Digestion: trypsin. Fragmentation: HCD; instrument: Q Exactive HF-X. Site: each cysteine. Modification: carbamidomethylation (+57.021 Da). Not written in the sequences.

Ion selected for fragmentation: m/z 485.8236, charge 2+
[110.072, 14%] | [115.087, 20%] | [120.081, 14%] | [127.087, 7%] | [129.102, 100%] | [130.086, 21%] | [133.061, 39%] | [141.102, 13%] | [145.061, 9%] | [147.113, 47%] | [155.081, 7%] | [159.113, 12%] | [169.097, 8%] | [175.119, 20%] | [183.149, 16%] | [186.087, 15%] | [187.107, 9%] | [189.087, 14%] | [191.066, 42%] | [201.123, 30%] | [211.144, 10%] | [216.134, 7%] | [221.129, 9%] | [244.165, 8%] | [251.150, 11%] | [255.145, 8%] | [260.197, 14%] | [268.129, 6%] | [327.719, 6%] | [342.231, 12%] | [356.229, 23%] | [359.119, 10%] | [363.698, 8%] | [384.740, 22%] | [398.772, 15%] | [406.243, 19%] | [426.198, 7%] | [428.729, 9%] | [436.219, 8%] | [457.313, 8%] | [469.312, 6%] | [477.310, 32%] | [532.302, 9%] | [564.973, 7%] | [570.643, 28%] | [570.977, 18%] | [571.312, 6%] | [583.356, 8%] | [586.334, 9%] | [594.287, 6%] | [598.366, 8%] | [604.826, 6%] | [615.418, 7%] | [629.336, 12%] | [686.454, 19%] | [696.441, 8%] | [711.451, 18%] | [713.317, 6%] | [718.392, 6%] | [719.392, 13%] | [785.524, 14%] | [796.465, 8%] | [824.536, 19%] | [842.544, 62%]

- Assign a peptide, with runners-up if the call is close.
  KGVAK(+114.04)LIK
Est. probability: 99%

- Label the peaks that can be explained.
  147.11	y1
260.20	y2
615.42	y4
686.45	y5
785.52	y6
842.54	y7
356.23	b4
598.37	b5
711.45	b6
824.54	b7
129.10	y1-H2O
130.09	y1-NH3
169.10	b2-NH3
477.31	p-NH3++
469.31	internal-K(+114.04)LI